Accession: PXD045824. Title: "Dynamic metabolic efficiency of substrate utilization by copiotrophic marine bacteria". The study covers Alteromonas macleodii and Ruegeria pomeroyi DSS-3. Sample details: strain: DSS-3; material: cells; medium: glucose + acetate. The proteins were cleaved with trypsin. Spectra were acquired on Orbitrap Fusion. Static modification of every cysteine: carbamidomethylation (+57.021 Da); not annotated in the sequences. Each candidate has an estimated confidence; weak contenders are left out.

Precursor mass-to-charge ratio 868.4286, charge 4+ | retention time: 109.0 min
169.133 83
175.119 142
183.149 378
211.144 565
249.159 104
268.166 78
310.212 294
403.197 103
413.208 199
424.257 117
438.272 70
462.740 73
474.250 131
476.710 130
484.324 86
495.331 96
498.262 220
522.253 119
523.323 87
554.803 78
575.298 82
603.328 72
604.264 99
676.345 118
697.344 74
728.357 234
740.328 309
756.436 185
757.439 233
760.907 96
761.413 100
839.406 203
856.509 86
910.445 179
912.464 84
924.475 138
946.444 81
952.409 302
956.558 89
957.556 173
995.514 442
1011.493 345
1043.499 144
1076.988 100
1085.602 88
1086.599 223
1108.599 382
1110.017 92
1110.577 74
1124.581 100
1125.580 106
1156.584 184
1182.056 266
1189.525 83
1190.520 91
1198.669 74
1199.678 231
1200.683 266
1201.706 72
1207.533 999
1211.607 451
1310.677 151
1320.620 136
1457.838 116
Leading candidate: GAGLDKGEPVALPLVQSSMYHLPGTPDGSNSYGR
Certainty: highly likely, 90%
Close rivals: none in contention
Modifications: none
Theoretical neutral mass: 3469.6936 Da
Share of listed intensity explained: 44%
Bond coverage: 12 of 33
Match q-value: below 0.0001
Source protein: Cys/Met metabolism PLP-dependent enzyme family protein (SPO3344, Q5LN68)
Precursor neutral mass: 3469.685 Da
Order not fixed by the main ion series: G1-E8, V15-H21, P23-T25, P26-D27, G28-G33
Fragment annotation:
169.133 83 none
175.119 142 y1
183.149 378 none
211.144 565 none
249.159 104 none
268.166 78 int. PVA
310.212 294 int. PLV
403.197 103 none
413.208 199 b9++
424.257 117 none
438.272 70 int. PLVQ
462.740 73 b10++
474.250 131 none
476.710 130 y9++
484.324 86 none
495.331 96 none
498.262 220 b11++
522.253 119 none
523.323 87 none
554.803 78 b12++
575.298 82 none
603.328 72 b13++
604.264 99 y12++
676.345 118 none
697.344 74 none
728.357 234 b8
740.328 309 y7
756.436 185 none
757.439 233 none
760.907 96 none
761.413 100 none
839.406 203 none
856.509 86 none
910.445 179 none
912.464 84 none
924.475 138 b10
946.444 81 none
952.409 302 y9
956.558 89 none
957.556 173 none
995.514 442 b11
1011.493 345 none
1043.499 144 none
1076.988 100 y20++
1085.602 88 none
1086.599 223 none
1108.599 382 b12
1110.017 92 none
1110.577 74 none
1124.581 100 none
1125.580 106 none
1156.584 184 none
1182.056 266 y22++
1189.525 83 y12-H2O
1190.520 91 y12-H2O M+1
1198.669 74 none
1199.678 231 none
1200.683 266 none
1201.706 72 none
1207.533 999 y12
1211.607 451 none
1310.677 151 none
1320.620 136 y13
1457.838 116 none